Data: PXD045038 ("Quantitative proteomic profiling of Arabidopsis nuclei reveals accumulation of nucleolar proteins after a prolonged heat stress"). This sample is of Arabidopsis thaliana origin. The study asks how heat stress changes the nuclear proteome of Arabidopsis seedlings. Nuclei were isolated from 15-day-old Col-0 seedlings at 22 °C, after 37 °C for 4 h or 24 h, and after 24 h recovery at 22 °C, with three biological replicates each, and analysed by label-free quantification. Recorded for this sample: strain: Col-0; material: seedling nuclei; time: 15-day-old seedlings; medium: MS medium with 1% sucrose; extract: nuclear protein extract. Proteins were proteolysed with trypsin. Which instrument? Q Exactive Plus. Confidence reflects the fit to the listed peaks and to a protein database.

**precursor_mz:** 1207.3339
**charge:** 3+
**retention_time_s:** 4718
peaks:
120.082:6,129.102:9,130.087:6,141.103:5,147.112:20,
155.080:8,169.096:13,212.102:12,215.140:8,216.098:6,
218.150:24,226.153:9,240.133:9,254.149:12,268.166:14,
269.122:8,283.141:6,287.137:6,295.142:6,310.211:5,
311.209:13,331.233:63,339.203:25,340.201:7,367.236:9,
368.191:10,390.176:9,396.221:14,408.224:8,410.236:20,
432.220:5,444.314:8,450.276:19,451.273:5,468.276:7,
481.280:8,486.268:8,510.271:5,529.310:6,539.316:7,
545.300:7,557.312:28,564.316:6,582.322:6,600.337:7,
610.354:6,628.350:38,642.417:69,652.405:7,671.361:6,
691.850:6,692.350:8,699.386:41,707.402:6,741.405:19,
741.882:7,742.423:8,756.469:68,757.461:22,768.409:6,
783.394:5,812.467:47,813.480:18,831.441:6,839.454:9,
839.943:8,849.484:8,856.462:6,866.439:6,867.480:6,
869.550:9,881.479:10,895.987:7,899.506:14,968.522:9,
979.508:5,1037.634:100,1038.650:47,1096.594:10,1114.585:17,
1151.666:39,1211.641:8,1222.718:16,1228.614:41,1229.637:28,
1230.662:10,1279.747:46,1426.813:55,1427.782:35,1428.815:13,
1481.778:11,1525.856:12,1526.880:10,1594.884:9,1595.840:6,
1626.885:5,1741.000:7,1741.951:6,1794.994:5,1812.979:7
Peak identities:
mz,ion
147.112,y1 +K
218.150,y2 +A
331.233,y3 +L
444.314,y4 +I
642.417,y6 +PT
756.469,y7 +N
869.550,y8 +I
1037.634,y10 +PA
1151.666,y11 +N
1222.718,y12 +A
1279.747,y13 +G
1426.813,y14 +F
1525.856,y15 +V
169.096,b2 +AP
240.133,b3 +A
339.203,b4 +V
410.236,b5 +A
557.312,b6 +F
628.350,b7 +A
699.386,b8 +A
812.467,b9 +L
899.506,b10 +S
1114.585,b12 +SQ
1228.614,b13 +N
1481.778,b16 +PGV
1594.884,b17 +I
129.102,y1-H2O
130.087,y1-NH3
1794.994,y18-NH3
881.479,b10-H2O
968.522,b11-H2O
1096.594,b12-H2O
141.103,a2
311.209,a4
529.310,a6
155.080,PG internal
212.102,NP internal
215.140,IT internal
216.098,SQ internal
254.149,PGV internal
268.166,PAV internal
269.122,NPG internal
283.141,ANP internal
287.137,ANT internal
367.236,PGVI internal
368.191,NPGV internal
390.176,FGAN internal
396.221,NPAI internal
486.268,PAVAF internal
120.082,imm F
ID: APAVAFAALSSQNPGVITIANTVFGANPAINPTILAK
Reliability: firm
Modifications: none
Calculated mass: 3618.9774 Da
Mass error: +0.7 ppm
Intensity explained: 68%
Neutral mass: 3618.980 Da
Residues whose order the peaks leave open: A1-P2, S11-Q12, P14-V16, T18-T22, P28-A29, P32-T33